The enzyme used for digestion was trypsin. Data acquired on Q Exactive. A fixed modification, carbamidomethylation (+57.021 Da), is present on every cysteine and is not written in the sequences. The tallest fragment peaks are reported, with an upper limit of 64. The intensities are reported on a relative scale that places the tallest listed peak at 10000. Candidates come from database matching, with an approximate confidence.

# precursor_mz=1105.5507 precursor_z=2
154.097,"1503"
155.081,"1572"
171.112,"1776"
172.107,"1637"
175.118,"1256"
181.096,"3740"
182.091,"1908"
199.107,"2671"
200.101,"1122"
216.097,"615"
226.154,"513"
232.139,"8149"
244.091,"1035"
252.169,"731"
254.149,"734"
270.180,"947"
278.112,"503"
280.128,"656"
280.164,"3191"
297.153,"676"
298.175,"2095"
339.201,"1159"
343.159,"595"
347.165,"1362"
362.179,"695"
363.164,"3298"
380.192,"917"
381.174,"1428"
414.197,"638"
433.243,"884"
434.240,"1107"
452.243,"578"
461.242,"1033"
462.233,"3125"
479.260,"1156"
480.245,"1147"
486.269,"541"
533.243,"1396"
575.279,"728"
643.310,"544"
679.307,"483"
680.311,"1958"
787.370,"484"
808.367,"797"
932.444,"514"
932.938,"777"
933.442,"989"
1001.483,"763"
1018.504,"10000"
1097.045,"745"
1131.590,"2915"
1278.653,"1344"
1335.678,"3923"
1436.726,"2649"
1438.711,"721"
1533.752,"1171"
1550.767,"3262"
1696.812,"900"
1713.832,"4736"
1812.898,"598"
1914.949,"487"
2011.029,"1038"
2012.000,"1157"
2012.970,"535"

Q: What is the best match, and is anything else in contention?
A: QAPTVYNTGFLPLQFWDGR, 99%

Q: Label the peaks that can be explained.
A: 175.118 is y1, 232.139 is y2, 347.165 is y3, 533.243 is y4, 680.311 is y5, 808.367 is y6, 1018.504 is y8, 1131.590 is y9, 1278.653 is y10, 1335.678 is y11, 1436.726 is y12, 1550.767 is y13, 1713.832 is y14, 1812.898 is y15, 200.101 is b2, 297.153 is b3, 932.444 is b9, 1001.483 is y8-NH3, 1533.752 is y13-NH3, 1696.812 is y14-NH3, 182.091 is b2-H2O, 280.128 is b3-NH3, 380.192 is b4-H2O, 381.174 is b4-NH3, 479.260 is b5-H2O, 480.245 is b5-NH3, 643.310 is b6-NH3, 172.107 is a2, 1097.045 is parent-NH3++, 171.112 is internal PT-CO, 181.096 is internal PT-H2O, 199.107 is internal PT, 216.097 is internal NT, 278.112 is internal YN, 280.164 is internal PTV-H2O, 298.175 is internal PTV, 339.201 is internal PLQ, 486.269 is internal PLQF, 575.279 is internal PTVYN, 787.370 is internal PLQFWD

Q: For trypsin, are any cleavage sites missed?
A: No, none.

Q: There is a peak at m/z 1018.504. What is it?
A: m/z 1018.504 = y8; the last 8 residues (PLQFWDGR), charge 1+.

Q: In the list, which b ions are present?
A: b2, b3 and b9.